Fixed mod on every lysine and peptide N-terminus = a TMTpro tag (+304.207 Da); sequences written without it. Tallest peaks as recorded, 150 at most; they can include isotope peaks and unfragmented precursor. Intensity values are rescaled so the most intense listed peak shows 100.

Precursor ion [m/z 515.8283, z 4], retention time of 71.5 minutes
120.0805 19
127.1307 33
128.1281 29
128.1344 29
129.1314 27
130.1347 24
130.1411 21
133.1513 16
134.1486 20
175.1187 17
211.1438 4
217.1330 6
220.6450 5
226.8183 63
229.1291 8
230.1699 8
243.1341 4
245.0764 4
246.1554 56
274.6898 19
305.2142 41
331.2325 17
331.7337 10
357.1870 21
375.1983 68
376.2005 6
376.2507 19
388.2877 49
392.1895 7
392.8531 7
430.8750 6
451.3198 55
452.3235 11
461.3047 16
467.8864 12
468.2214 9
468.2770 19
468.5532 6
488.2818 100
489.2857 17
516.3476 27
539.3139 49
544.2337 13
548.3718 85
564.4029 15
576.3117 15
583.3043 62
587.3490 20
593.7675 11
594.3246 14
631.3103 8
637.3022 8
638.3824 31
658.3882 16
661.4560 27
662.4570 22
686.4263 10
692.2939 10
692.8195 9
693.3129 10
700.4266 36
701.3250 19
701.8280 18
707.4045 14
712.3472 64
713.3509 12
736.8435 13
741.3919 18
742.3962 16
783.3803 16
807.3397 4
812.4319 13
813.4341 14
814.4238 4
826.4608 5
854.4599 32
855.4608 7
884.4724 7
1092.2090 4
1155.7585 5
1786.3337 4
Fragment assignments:
- y1, 451.3198
- y2, 548.3718
- y2^2, 274.6898
- y3, 661.4560
- y3^2, 331.2325
- b1, 376.2507
- b2, 539.3139
- b3, 638.3824
- b5, 854.4599
- b7^2, 700.4266
- b4-18, 707.4045
- a5, 826.4608
- whole tag, 305.2142
- reporter ion, 127.1307
- reporter ion, 128.1281
- reporter ion, 128.1344
- reporter ion, 129.1314
- reporter ion, 130.1347
- reporter ion, 130.1411
- reporter ion, 133.1513
- reporter ion, 134.1486
- y3^2 M+1, 331.7337
- y1 M+1, 452.3235
- y3 M+1, 662.4570
- b5 M+1, 855.4608
Plausible peptides: {"AYVSELKLPK": "99%"}
Monoisotopic mass: 2059.2863 Da
Error: -1.1 ppm
Source protein: Uncharacterized protein (Bd1924, Q6MLT1)
Position in protein: 45-54
Measured neutral mass: 2059.284 Da

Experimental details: Source species: Bdellovibrio bacteriovorus HD100. Experimental condition: strain: HD100 and K-12 MG1655; material: cell pellet; genotype: wild type; medium: Ca/HEPES buffer. The digest was prepared with trypsin. Measured on Orbitrap Fusion Lumos.